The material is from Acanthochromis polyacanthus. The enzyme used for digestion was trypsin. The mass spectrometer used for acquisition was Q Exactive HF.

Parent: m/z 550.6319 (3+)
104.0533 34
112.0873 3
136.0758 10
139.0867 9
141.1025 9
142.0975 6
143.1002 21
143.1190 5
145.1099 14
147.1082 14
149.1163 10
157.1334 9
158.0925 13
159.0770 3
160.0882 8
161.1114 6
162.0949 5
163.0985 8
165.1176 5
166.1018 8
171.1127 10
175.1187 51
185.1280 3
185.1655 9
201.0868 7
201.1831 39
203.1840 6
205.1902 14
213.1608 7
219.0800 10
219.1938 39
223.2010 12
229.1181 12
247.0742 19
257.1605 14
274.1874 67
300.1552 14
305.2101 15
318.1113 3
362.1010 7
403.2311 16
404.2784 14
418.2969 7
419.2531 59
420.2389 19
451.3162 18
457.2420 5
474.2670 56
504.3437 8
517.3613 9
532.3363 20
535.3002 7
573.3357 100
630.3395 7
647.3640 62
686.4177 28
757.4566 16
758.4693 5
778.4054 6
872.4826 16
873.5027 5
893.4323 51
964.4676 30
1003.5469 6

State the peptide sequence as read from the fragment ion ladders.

For the precursor at m/z 550.6319 in charge state 3+, the neutral mass is 1648.874 Da.

y-ion ladder, read starting at the C-terminus, from H2O plus a proton (19.018):
y1 175.1187: +156.1009 = R
y2 274.1874: +99.0687 = V
y3 403.2311: +129.0437 = E
y4 474.2670: +71.0359 = A
y5 573.3357: +99.0687 = V
y6 686.4177: +113.0820 = L/I
y7 757.4566: +71.0389 = A
y8 872.4826: +115.0260 = D
MH+ exceeds the last y ion by 777.40, corresponding to unidentified residues

Start at 1.007 (a proton) and follow the b series from the N-terminus:
b1 419.2531: +418.2458 = N with the terminal +304.21
b2 532.3363: +113.0832 = L/I
b3 647.3640: +115.0277 = D
b4 778.4054: +131.0414 = M
b5 893.4323: +115.0269 = D
b6 964.4676: +71.0353 = A

Match = [+304.2054]-NLDMDAIVAEVR, mass (calc.) = 1648.876 Da. The steps do not tell L from I, so the letters chosen there are not shown by the ladders.

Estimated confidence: 99%
Assigned peaks: 104.0533 (immonium M), 112.0873 (immonium R-NH3), 143.1190 (internal VA-CO), 157.1334 (internal AI-CO), 158.0925 (y1-NH3), 171.1127 (internal VA), 175.1187 (y1), 185.1280 (internal AI), 185.1655 (internal IV-CO), 201.0868 (internal AE), 213.1608 (internal IV), 219.0800 (internal DM-CO), 229.1181 (internal LD), 247.0742 (internal DM), 257.1605 (y2-NH3), 274.1874 (y2), 300.1552 (internal DAI), 305.2101 (intact tag), 318.1113 (internal MDA), 362.1010 (internal DMD), 403.2311 (y3), 419.2531 (b1), 457.2420 (y4-NH3), 474.2670 (y4), 504.3437 (a2), 532.3363 (b2), 573.3357 (y5), 630.3395 (b3-NH3), 647.3640 (b3), 686.4177 (y6), 757.4566 (y7), 778.4054 (b4), 872.4826 (y8), 893.4323 (b5), 964.4676 (b6)